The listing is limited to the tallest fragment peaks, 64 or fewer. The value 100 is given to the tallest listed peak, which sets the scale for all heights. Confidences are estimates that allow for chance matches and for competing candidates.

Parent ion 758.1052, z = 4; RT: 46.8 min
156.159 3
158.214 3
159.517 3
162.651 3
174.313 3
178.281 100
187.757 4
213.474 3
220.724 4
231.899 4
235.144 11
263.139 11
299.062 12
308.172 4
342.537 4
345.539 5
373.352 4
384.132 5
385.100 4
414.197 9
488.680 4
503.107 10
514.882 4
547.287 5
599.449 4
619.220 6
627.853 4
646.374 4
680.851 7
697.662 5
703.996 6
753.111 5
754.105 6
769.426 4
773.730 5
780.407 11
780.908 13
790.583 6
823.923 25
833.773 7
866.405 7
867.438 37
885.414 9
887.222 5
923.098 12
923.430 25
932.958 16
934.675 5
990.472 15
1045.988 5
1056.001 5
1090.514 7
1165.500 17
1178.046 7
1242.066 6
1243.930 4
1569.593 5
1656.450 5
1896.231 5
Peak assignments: 780.407 = y13(2+); 823.923 = y14(2+) +S; 867.438 = y15(2+) +S; 932.958 = y16(2+) +M; 990.472 = y17(2+) +D; 1090.514 = y19(2+) +AE; 1242.066 = y22(2+) +ESS; 923.098 = y25(3+) +NGL; 263.139 = b2 +YV; 547.287 = b5 +NGL; 1165.500 = b11; 1045.988 = y18-18(2+); 235.144 = a2; 308.172 = internal AHV; 414.197 = internal NGLE; 780.908 = y13(2+)+i; 923.430 = y25(3+)+i
Top candidate: YVNGLESSAEDMSSSLFDAHVKKEEEK 90%
Calculated mass: 3028.3972 Da; Protein: Succinate dehydrogenase flavoprotein subunit (sdhA, P08065); Residues: 409-435; Neutral mass: 3028.392 Da

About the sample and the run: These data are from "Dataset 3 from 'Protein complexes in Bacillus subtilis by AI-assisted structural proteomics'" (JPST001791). The sample derives from Bacillus subtilis subsp. subtilis str. 168. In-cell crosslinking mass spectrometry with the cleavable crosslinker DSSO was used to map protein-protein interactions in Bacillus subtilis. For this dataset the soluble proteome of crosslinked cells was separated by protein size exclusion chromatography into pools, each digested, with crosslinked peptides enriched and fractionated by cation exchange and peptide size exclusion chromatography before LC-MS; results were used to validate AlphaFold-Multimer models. Recorded for this sample: strain: 168; material: cells, soluble proteome; treatment: in-cell crosslinking with DSSO; extract: crosslinked peptides enriched by cation exchange and size exclusion chromatography. The peptides result from digestion with trypsin. MS instrument: Orbitrap Fusion Lumos.